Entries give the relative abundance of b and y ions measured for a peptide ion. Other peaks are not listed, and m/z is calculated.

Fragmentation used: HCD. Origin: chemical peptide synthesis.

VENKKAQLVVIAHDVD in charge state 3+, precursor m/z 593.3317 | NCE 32
-----
	(134.045 55) = y1
	(229.118 94) = b2
	(233.113 26) = y2
	(485.199 55) = y4
	(505.803 31) = b9^2+
	(555.338 24) = b10^2+
	(556.236 41) = y5
	(647.398 44) = b12^2+
	(669.320 37) = y6
	(768.389 100) = y7
	(773.441 21) = b14^2+
	(775.438 34) = y14^2+
	(839.960 30) = y15^2+
	(867.457 31) = y8
	(911.531 22) = b8
-----

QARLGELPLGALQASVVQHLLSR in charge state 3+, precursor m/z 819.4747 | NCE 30
-----
	(175.119 14) = y1
	(200.103 9) = b2
	(262.151 16) = y2
	(313.193 16) = y5^2+
	(356.204 2) = b3
	(375.235 24) = y3
	(377.222 2) = y6^2+
	(384.722 13) = b7^2+
	(426.756 12) = y7^2+
	(433.248 33) = b8^2+
	(476.290 11) = y8^2+
	(488.319 23) = y4
	(489.790 19) = b9^2+
	(518.301 82) = b10^2+
	(519.806 19) = y9^2+
	(526.310 2) = b5
	(553.819 94) = b11^2+
	(555.325 18) = y10^2+
	(610.362 35) = b12^2+
	(619.354 19) = y11^2+
	(625.378 42) = y5
	(655.352 24) = b6
	(674.391 18) = b13^2+
	(675.896 18) = y12^2+
	(709.909 25) = b14^2+
	(711.415 5) = y13^2+
	(739.926 8) = y14^2+
	(753.425 61) = b15^2+
	(753.437 61) = y6
	(768.436 98) = b7
	(802.960 2) = b16^2+
	(844.994 11) = y16^2+
	(852.494 89) = b17^2+
	(852.505 89) = y7
	(901.536 2) = y17^2+
	(916.523 2) = b18^2+
	(951.573 42) = y8
	(978.573 30) = b9
	(985.053 7) = b19^2+
	(1035.595 23) = b10
	(1038.605 100) = y9
	(1041.595 6) = b20^2+
	(1106.632 76) = b11
	(1109.643 96) = y10
	(1219.716 41) = b12
	(1237.701 65) = y11
	(1347.774 7) = b13
	(1350.785 15) = y12
	(1418.811 5) = b14
	(1421.822 3) = y13
	(1478.844 9) = y14
-----

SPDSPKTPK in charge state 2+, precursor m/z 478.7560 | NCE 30
-----
	(147.113 24) = y1
	(185.092 37) = b2
	(244.166 47) = y2
	(285.684 4) = y5^2+
	(300.119 40) = b3
	(329.200 4) = y6^2+
	(345.213 14) = y3
	(386.714 13) = y7^2+
	(387.151 11) = b4
	(405.703 3) = b8^2+
	(435.240 100) = y8^2+
	(570.361 40) = y5
	(612.299 4) = b6
	(657.393 42) = y6
	(713.346 18) = b7
	(772.420 61) = y7
	(810.399 3) = b8
	(869.473 4) = y8
-----

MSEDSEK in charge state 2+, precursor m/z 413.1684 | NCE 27
-----
	(147.113 14) = y1
	(219.080 8) = b2
	(276.155 26) = y2
	(363.187 10) = y3
	(478.214 9) = y4
	(607.257 24) = y5
	(694.289 100) = y6
-----

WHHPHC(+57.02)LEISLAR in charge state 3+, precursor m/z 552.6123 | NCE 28
-----
	(175.119 23) = y1
	(324.146 100) = b2
	(348.162 18) = b5^2+
	(359.240 5) = y3
	(428.177 22) = b6^2+
	(446.272 49) = y4
	(461.204 37) = b3
	(481.260 7) = y8^2+
	(484.719 12) = b7^2+
	(549.240 52) = b8^2+
	(559.356 52) = y5
	(598.316 70) = y10^2+
	(605.782 7) = b9^2+
	(666.846 75) = y11^2+
	(688.399 61) = y6
	(695.316 7) = b5
	(735.375 37) = y12^2+
	(801.483 34) = y7
	(961.514 33) = y8
	(1098.572 26) = y9
	(1195.625 14) = y10
-----

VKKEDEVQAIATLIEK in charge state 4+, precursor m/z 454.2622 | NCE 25
-----
	(147.113 6) = y1
	(195.123 1) = y3^2+
	(228.171 3) = b2
	(251.665 2) = y4^2+
	(276.155 10) = y2
	(300.671 1) = b5^2+
	(302.189 4) = y5^2+
	(319.506 5) = b8^3+
	(337.708 3) = y6^2+
	(343.185 2) = b9^3+
	(356.266 1) = b3
	(365.193 1) = b6^2+
	(389.239 22) = y3
	(394.250 1) = y7^2+
	(414.727 6) = b7^2+
	(438.242 1) = b12^3+
	(478.756 26) = b8^2+
	(485.308 1) = b4
	(502.324 18) = y4
	(514.275 100) = b9^2+
	(570.817 18) = b10^2+
	(572.324 1) = y15^3+
	(600.335 2) = b5
	(603.371 33) = y5
	(606.335 6) = b11^2+
	(656.859 5) = b12^2+
	(674.408 78) = y6
	(729.378 2) = b6
	(787.492 3) = y7
	(828.446 3) = b7
	(858.529 1) = y8
	(1027.542 3) = b9
-----